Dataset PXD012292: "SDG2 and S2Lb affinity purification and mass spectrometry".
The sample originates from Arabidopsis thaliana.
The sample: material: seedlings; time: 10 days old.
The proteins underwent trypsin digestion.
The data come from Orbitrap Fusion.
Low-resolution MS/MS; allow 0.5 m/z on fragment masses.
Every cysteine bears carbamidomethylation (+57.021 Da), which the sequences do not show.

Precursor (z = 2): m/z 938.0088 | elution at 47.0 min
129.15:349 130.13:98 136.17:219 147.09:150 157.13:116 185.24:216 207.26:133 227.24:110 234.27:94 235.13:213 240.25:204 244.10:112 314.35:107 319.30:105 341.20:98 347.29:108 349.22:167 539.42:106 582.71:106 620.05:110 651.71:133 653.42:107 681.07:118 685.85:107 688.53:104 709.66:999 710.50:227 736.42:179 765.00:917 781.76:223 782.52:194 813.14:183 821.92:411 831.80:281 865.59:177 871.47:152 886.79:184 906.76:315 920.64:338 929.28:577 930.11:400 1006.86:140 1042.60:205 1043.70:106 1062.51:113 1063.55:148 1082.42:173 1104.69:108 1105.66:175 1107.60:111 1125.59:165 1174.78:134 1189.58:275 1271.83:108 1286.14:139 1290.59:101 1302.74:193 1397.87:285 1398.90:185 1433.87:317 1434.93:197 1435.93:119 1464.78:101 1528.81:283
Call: ALEKPKEDEFVLELSK (0.99)
Mods: none | Elemental formula: C85H139N19O28 | Share of listed intensity explained: 33% | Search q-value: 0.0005 | Precursor neutral mass: 1874.003 Da | Order not fixed by the main ion series: A1-L2, K6-F10, V11-E13
Labelled peaks: 147.09 -> y1 | 234.27 -> y2 | 347.29 -> y3 | 688.53 -> y6 | 1433.87 -> y12 | 781.76 -> y13^2+ | 185.24 -> b2 | 314.35 -> b3 | 539.42 -> b5 | 1528.81 -> b13 | 765.00 -> b13^2+ | 821.92 -> b14^2+ | 129.15 -> y1-18 | 157.13 -> a2 | 929.28 -> parent-18^2+ | 1434.93 -> y12 13C